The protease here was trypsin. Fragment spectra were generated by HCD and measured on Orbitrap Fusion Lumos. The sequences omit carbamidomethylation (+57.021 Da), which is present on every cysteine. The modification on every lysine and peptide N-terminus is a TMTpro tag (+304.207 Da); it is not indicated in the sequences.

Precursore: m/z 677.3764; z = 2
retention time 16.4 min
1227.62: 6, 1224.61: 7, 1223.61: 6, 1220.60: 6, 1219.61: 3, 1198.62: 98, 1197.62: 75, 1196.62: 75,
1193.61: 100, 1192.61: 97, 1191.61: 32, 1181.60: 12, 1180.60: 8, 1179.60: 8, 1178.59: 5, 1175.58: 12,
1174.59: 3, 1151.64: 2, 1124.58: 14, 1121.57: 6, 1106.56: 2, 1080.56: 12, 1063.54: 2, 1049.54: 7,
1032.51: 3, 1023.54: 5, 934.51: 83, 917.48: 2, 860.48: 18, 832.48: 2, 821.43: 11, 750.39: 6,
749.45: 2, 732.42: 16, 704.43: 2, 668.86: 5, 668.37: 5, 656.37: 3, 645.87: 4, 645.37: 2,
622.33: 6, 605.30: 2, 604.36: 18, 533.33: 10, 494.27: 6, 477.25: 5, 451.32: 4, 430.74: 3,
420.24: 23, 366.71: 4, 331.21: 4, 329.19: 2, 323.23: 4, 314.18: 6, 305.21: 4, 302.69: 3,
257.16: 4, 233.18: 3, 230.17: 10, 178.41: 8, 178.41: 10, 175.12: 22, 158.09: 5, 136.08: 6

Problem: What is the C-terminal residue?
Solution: R = arginine.

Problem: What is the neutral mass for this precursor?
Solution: 1352.738 Da, the result of (m/z minus 1.00728) times 2.

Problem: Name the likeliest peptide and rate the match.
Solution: DLAQQYGVR [99%]

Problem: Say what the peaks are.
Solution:
  136.08 imm. Y
  158.09 y1-NH3
  175.12 y1
  257.16 y2-NH3
  305.21 whole tag
  314.18 y3-NH3
  331.21 y3
  420.24 b1
  477.25 y4-NH3
  494.27 y4
  533.33 b2
  604.36 b3
  605.30 y5-NH3
  622.33 y5
  668.37 parent-H2O²⁺
  668.86 parent-NH3²⁺
  704.43 a4
  732.42 b4
  750.39 y6
  821.43 y7
  832.48 a5
  860.48 b5
  917.48 y8-NH3
  934.51 y8
  1023.54 b6
  1063.54 b7-NH3
  1080.56 b7

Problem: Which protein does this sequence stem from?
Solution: Protein disulfide-isomerase (P4HB, P07237), residues 89 to 97.